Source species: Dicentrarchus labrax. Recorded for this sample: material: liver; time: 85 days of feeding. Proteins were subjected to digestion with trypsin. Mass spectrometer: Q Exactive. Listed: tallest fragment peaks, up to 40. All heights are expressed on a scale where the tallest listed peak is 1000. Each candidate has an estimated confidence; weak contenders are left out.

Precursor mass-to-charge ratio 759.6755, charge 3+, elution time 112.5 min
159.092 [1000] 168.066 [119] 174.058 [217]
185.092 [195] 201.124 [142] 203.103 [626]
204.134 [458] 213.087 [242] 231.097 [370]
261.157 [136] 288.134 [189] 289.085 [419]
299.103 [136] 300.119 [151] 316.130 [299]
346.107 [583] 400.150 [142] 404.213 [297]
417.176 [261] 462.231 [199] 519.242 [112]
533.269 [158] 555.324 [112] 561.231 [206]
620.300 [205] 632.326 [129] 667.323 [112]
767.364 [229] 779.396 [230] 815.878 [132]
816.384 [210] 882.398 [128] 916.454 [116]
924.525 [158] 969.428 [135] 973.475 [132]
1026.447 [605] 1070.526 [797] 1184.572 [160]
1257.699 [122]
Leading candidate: TEWETPDSFNPGHFLDAEGK
How sure: 0.99
Modified residues: none | Elemental formula: C102H141N25O35 | Theoretical neutral mass: 2276.0022 Da | Observed mass: 2276.005 Da | Order not fixed by the main ion series: T1-E2, E4-T5, P6-F9, A17-E18, G19-K20
What each peak is:
m/z 204.134: y2
m/z 404.213: y4
m/z 519.242: y5
m/z 632.326: y6
m/z 779.396: y7
m/z 916.454: y8
m/z 973.475: y9
m/z 1070.526: y10
m/z 1184.572: y11
m/z 815.878: y15^2
m/z 231.097: b2
m/z 417.176: b3
m/z 213.087: b2-H2O
m/z 203.103: a2
m/z 288.134: int EW-CO
m/z 300.119: int PDS
m/z 316.130: int EW
m/z 561.231: int PDSFN
m/z 667.323: int PGHFLD
m/z 159.092: imm(W)
m/z 816.384: y15^2 iso1